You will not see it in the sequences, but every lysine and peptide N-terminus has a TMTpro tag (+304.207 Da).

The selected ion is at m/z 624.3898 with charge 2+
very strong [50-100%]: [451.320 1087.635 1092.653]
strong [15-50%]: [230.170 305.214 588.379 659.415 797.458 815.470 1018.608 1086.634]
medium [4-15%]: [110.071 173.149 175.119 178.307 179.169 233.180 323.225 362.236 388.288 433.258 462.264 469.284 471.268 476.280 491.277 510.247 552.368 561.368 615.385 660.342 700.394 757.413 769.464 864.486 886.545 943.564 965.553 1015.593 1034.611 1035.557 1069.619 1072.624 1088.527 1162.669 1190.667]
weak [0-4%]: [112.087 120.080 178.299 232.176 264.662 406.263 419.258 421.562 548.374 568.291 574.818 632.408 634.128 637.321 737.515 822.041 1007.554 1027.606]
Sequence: GGGIAHK, 95%
Modifications: only the fixed ones; Calculated monoisotopic mass: 1246.7643 Da; Precursor mass error: +0.6 ppm; Explained intensity: 30%; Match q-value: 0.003; From protein: Branched-chain alpha-ketoacid dehydrogenase kinase (Bckdk, O55028); Precursor neutral mass: 1246.765 Da; Order not shown by the fragments: none
What each peak is: y1 at 451.32, y2 at 588.38, y3 at 659.42, y6 at 886.55, b1 at 362.24, b2 at 419.26, b3 at 476.28, b6 at 797.46, a6 at 769.46, precursor-H2O 2+ at 615.39, imm(H) at 110.07, whole tag at 305.21

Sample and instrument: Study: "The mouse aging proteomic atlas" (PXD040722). The biological source of the sample is Mus musculus. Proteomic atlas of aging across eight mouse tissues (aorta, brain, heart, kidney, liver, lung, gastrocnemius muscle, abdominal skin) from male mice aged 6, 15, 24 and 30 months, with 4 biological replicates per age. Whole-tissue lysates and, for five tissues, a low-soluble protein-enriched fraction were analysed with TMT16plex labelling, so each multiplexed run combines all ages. Conditions of this sample: strain: C57BL/6J; genotype: wild type; mixed in run: ages 6, 15, 24 and 30 months. The peptides result from digestion with trypsin. Instrument of acquisition: Orbitrap Fusion Lumos.